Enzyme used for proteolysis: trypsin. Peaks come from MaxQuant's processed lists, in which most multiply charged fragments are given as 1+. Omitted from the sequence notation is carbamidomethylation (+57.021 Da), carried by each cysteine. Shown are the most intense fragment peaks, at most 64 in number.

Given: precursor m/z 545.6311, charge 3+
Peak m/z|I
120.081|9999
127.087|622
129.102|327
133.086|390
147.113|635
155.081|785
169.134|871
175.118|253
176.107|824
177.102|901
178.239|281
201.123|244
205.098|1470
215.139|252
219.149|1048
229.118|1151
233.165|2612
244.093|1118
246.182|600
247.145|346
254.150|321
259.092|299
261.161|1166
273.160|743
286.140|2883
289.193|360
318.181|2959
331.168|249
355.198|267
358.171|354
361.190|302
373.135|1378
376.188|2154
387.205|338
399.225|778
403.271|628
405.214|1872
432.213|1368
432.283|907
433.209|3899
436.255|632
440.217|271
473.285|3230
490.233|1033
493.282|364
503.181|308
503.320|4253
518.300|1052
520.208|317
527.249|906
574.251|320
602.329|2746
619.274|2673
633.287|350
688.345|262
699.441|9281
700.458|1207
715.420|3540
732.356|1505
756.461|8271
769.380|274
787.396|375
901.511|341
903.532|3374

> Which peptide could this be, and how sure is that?
#1 VFNEEIFGPVASVVK (99%)

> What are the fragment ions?
120.08  imm F
127.09  int GP-CO
129.10  y1-H2O
147.11  y1
155.08  int GP
177.10  int FG-CO
205.10  int FG
219.15  a2
233.17  int IF-CO
244.09  int NE
246.18  y2
247.15  b2
254.15  int GPV
259.09  int EE
261.16  int IF
318.18  int IFG
355.20  int PVAS
361.19  b3
373.14  int NEE
432.28  y4
490.23  b4
503.32  y5
520.21  int FNEE
619.27  b5
699.44  y7
732.36  b6
756.46  y8
903.53  y9